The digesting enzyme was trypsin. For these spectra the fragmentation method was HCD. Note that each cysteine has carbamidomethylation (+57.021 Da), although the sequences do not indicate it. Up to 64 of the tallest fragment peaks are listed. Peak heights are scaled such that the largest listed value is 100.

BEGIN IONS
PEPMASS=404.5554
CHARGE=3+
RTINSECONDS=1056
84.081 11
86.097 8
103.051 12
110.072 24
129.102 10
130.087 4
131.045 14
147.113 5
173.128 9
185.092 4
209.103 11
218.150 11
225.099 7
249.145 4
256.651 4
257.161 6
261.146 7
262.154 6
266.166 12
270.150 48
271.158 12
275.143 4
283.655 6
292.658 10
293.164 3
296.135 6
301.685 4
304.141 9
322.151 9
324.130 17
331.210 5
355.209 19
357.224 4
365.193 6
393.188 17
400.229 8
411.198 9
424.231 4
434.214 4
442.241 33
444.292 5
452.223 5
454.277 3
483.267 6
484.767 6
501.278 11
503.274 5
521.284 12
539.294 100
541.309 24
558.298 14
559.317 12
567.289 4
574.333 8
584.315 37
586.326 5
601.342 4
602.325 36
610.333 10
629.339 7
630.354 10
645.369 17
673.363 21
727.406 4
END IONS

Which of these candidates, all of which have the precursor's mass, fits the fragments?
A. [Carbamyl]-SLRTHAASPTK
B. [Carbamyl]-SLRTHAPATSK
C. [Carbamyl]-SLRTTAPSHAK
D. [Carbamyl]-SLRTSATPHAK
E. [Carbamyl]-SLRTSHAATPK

C, namely [Carbamyl]-SLRTTAPSHAK.

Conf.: high
Peak annotations: y(1) = 147.113, y(2) = 218.150, y(3) = 355.209, y(4) = 442.241, y(5) = 539.294, y(5)²⁺ = 270.150, y(6) = 610.333, y(9)²⁺ = 484.767, y(10)²⁺ = 541.309, b(1) = 131.045, b(3) = 400.229, b(4) = 501.278, b(5) = 602.325, b(6) = 673.363, y(1)-H2O = 129.102, y(1)-NH3 = 130.087, y(4)-H2O = 424.231, y(5)-H2O = 521.284, y(5)-H2O²⁺ = 261.146, b(4)-H2O = 483.267, b(5)-H2O = 584.315, b(5)-H2O²⁺ = 292.658, a(1) = 103.051, a(5) = 574.333, a(6) = 645.369, internal PS = 185.092, internal HA = 209.103, internal SH = 225.099, internal SHA = 296.135, internal PSH-H2O = 304.141, internal PSH = 322.151, internal APSH = 393.188, imm K-NH3 = 84.081, imm L/I = 86.097, imm H = 110.072